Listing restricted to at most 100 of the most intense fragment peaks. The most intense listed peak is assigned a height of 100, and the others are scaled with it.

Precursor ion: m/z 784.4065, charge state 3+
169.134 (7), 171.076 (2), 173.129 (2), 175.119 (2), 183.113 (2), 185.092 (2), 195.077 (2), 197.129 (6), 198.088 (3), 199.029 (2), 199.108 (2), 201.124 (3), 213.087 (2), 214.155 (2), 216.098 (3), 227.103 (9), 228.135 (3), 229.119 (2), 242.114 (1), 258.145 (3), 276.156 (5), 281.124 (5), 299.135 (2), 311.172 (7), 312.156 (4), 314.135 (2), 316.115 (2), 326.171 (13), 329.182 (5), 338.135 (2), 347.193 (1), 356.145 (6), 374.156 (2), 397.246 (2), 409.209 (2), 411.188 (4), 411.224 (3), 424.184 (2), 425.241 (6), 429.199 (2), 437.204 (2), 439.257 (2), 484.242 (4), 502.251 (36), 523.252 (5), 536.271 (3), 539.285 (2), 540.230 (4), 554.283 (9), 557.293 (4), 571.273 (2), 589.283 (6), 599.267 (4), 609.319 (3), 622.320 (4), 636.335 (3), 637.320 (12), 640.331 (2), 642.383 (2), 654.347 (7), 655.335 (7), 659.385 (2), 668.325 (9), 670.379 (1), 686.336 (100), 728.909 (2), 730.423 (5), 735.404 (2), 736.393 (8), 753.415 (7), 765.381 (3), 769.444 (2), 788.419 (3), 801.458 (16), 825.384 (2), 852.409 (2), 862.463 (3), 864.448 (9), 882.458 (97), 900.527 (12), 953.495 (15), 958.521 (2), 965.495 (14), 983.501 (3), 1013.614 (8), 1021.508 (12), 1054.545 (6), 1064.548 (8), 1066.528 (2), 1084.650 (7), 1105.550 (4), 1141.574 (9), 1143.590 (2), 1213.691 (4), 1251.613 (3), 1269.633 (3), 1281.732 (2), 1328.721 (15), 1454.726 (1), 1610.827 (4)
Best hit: ISQPEVVETVQSTAPVPSPEEK
ID confidence: firm
Molecular formula: C102H167N25O38; Share of listed intensity explained: 71%; Bonds covered: 14 of 21; From protein: Translation initiation factor IF-2 (infB, A0AAE6IRQ9)
Peaks accounted for:
internal PV-CO 169.134
a2 173.129
b2-H2O 183.113
internal PS 185.092
internal PV 197.129
internal SQ-H2O 198.088
internal PE-CO 199.108
b2 201.124
internal SQ 216.098
internal PE 227.103
internal VQ 228.135
internal EV 229.119
y2-H2O 258.145
y2 276.156
b3-H2O 311.172
b3-NH3 312.156
internal SPE 314.135
internal PEV 326.171
b3 329.182
internal PEE-H2O 338.135
internal PEE 356.145
b4-NH3 409.209
internal PSPE 411.188
internal PEVV 425.241
y4-H2O 484.242
y4 502.251
internal PSPEE 540.230
internal PEVVE 554.283
y5-H2O 571.273
y5 589.283
b6-H2O 636.335
b6-NH3 637.320
b6 654.347
y6-H2O 668.325
y6 686.336
b7-H2O 735.404
b7-NH3 736.393
b7 753.415
b8-H2O 864.448
b8 882.458
y9 953.495
b9-H2O 965.495
b9 983.501
y10 1054.545
y11 1141.574
y12-H2O 1251.613
y12 1269.633

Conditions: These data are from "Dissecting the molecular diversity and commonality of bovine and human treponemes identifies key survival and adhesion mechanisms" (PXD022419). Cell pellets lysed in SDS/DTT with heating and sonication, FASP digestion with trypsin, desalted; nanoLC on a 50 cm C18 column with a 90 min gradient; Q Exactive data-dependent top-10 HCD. Conditions of this sample: organism: Treponema phagedenis; material: cell pellet. Proteolysis was carried out with trypsin. The peptides were measured on Q Exactive.